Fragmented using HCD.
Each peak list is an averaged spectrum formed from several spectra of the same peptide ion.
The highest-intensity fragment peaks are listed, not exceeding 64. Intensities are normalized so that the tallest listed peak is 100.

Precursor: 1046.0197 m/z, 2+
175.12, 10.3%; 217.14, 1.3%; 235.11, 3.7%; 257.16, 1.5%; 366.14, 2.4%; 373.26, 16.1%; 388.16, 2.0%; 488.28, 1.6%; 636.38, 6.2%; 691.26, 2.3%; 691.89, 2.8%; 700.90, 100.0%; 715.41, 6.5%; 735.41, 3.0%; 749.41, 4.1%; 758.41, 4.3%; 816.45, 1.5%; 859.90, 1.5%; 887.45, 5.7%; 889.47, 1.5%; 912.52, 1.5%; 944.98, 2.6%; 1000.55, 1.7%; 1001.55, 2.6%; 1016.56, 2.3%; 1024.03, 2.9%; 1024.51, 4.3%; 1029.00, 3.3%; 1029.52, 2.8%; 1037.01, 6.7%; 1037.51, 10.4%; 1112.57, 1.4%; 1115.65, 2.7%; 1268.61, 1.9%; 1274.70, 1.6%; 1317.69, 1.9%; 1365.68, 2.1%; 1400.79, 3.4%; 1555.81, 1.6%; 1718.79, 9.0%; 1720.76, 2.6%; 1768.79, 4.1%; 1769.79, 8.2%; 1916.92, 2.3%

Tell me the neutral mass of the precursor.
2090.025 Da, which is the difference m/z − 1.00728 multiplied by 2.

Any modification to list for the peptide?
Yes - deamidation on N7.

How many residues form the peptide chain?
19 residues in total.

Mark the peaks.
175.12,y1 +R
373.26,y3 +VV
488.28,y4 +D
816.45,y7 +QSL
1115.65,y10 +VTV
636.38,y11++ +R
1400.79,y12 +E
700.90,y12++
758.41,y13++ +N(deam)
944.98,y17++
388.16,b4
691.26,b7 +MGN(deam)
1718.79,b16
859.90,b16++
1916.92,b18 +VV
257.16,y2-NH3
691.89,y12-H2O++
749.41,y13-H2O++
1555.81,y14-NH3
1037.01,precursor-H2O++
1037.51,precursor-NH3++

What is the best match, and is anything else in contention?
MAGQMGN(deam)ERVTVQSLDVVR
ID confidence: 0.99

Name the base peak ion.
Assignment for m/z 700.90: y12++, i.e. the last 12 residues (ERVTVQSLDVVR), charge 2+.